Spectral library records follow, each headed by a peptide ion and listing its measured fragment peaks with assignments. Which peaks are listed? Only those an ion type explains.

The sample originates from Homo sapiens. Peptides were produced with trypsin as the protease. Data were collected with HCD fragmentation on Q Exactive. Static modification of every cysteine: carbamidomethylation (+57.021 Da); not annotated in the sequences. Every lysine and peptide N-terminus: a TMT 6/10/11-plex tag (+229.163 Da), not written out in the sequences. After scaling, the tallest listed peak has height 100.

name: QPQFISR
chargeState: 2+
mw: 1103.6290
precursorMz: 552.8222
productMz: [747.416, 358.230, 230.170, 330.234, 175.119, 583.342, 730.408, 373.187, 226.119, 120.081, 245.125, 543.818, 702.415, 843.494, 158.093, 486.272, 544.310, 522.304, 262.151, 729.406, 555.346, 375.236, 112.087, 650.363, 505.278, 713.382, 233.165, 930.527, 358.211, 815.500, 198.124, 455.283, 374.211, 261.160, 276.135, 633.336, 573.304, 201.124, 244.141, 389.219, 357.226, 566.316, 348.192, 157.109, 902.531]
abundance: [100, 70, 48, 42, 41, 39, 39, 30, 25, 16, 15, 15, 12, 11, 11, 10, 9, 7, 7, 6, 5, 5, 5, 4, 4, 3, 3, 3, 3, 3, 3, 3, 3, 2, 2, 2, 2, 2, 2, 1, 1, 1, 1, 1, 1]
assignment: ["y6", "b1", "tag ion", "a1", "y1", "b3", "b4", "internal PQF", "internal PQ", "Imm-F", "y2-17", "prec-18^2", "a4", "b5", "y1-17", "internal PQFI", "prec-17^2", "y4", "y2", "y6-18", "a3", "y3", "Imm-R-17", "y5", "y4-17", "b4-17", "internal FI-28", "b6", "y3-17", "a5", "internal PQ-28", "b2", "y6^2", "internal FI", "internal QF", "y5-17", "internal PQFIS", "internal IS", "y2-18", "internal QFI", "y3-18", "b3-17", "internal FIS", "y1-18", "a6"]
Confidence: 0.99

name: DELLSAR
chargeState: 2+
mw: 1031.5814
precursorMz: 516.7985
productMz: [587.326, 175.119, 474.241, 688.400, 700.410, 787.443, 158.093, 559.358, 769.432, 345.198, 230.171, 316.162, 229.130, 507.794, 446.247, 559.330, 672.415, 446.273, 246.157, 333.189, 112.087, 159.077, 759.447, 429.246, 858.481, 840.471, 670.390, 830.485, 243.134, 157.109, 201.124, 183.113, 315.179, 215.139]
abundance: [100, 90, 58, 56, 54, 34, 30, 26, 25, 23, 23, 19, 16, 16, 13, 11, 11, 9, 9, 8, 8, 8, 7, 6, 6, 6, 5, 4, 4, 3, 2, 2, 2, 2]
assignment: ["b3", "y1", "b2", "y6", "b4", "b5", "y1-17", "y5", "b5-18", "b1", "tag ion", "y3-17", "y2-17", "prec-18^2", "a2", "a3", "a4", "y4", "y2", "y3", "Imm-R-17", "internal SA", "a5", "y4-17", "b6", "b6-18", "y6-18", "a6", "internal EL", "y1-18", "internal LS", "internal LS-18", "y3-18", "internal EL-28"]
Confidence: 0.99